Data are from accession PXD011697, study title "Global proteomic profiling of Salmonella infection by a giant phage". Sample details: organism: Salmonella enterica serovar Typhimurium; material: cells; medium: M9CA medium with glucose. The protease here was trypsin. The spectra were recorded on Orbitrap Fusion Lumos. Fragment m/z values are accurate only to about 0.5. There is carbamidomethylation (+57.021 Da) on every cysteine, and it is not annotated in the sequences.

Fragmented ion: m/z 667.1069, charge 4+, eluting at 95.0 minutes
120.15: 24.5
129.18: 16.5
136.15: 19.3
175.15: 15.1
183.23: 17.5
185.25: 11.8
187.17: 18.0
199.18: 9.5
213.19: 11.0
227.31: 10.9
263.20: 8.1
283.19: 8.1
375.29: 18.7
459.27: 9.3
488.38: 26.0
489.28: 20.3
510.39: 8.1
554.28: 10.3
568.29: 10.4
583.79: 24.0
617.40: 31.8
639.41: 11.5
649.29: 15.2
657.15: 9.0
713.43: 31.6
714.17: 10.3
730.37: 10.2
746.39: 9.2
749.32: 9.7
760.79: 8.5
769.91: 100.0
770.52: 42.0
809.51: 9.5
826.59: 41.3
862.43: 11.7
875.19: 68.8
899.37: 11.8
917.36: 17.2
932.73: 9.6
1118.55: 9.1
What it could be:
1. [Acetyl]-EEKPEFDPILLRPVDDLELTVR (confidence 0.45)
2. other (confidence 0.55)
Precursor neutral mass: 2664.398 Da
Labelled peaks: 120.15 -> F immonium, 175.15 -> y1, 283.19 -> b2-H2O, 375.29 -> y3, 459.27 -> b7++, 488.38 -> y4, 583.79 -> y15+++, 617.40 -> y5, 657.15 -> y11++, 713.43 -> y12++, 730.37 -> y6, 746.39 -> b12-H2O++ or y19+++, 769.91 -> y13++, 826.59 -> y14++, 875.19 -> y15++, 899.37 -> b7-H2O, 917.36 -> b7, 932.73 -> y16++